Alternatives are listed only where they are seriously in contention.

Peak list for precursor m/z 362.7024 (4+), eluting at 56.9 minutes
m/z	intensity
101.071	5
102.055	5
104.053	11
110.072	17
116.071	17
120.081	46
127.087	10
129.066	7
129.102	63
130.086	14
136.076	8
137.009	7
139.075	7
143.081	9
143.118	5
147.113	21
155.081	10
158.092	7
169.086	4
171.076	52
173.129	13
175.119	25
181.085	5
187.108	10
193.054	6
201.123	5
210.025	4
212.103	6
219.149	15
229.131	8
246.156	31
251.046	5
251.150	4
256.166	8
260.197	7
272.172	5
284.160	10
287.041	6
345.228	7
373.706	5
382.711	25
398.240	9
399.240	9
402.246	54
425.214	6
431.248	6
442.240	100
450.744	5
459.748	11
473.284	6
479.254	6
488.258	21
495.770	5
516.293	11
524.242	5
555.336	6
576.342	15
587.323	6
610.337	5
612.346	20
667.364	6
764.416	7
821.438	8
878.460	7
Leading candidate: GRKGPGPGGPGGAGVAR [confident]
Mods: none; Elemental formula: C60H102N24O18; Matched intensity: 27%; Stretches of unproven order: G1-G9
Peak identities:
y1	175.119
y2	246.156
y3	345.228
y4	402.246
y5	473.284
y7	587.323
b9	764.416
b9²⁺	382.711
b11²⁺	459.748
b12²⁺	488.258
y1-NH3	158.092
y2-NH3	229.131
b9-H2O²⁺	373.706
b11-H2O²⁺	450.744
b12-H2O²⁺	479.254
int(GPG)	212.103

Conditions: Species in the dataset: Macaca mulatta and Rattus norvegicus. Experimental condition: material: dorsolateral prefrontal cortex; time: 25.3 years of age; age group: aged; extract: heat-stable fraction, total lysate (unenriched). Digestion was done with trypsin. Instrument: Q Exactive.